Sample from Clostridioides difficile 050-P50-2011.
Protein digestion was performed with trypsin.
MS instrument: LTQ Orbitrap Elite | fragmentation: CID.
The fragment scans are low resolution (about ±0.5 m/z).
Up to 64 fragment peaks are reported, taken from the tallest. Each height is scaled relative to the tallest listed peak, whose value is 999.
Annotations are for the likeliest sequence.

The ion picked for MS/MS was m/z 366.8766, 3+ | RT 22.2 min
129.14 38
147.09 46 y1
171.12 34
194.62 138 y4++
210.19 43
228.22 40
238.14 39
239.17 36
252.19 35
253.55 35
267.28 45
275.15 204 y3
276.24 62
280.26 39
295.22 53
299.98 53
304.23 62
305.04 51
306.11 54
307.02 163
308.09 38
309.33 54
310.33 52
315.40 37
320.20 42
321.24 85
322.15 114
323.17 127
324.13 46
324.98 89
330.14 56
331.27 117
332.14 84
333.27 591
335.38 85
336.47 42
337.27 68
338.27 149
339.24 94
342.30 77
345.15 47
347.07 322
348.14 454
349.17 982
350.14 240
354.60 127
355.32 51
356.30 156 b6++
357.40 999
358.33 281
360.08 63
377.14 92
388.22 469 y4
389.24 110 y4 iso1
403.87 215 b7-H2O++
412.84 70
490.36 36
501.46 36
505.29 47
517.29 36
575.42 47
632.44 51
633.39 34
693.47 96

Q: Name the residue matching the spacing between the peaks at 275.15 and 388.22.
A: The residue matching the gap of 113.07 is leucine or isoleucine (L/I), residue mass 113.08.

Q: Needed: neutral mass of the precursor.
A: Multiplying (m/z − 1.00728) by 3 gives a neutral mass of 1097.608 Da.

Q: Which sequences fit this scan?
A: {"EKNEPIIGAK": 0.95}

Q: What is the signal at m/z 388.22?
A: That's y4 at m/z 388.22, in other words the last 4 residues (IGAK), charge 1+.

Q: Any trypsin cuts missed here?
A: 1, namely after K2.

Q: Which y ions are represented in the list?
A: y1, y3 and y4.

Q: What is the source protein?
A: Polysaccharide deacetylase (pdaA_6, A0AB74R4C1), residues 56 to 65 (other genes whose proteins hold it: 3).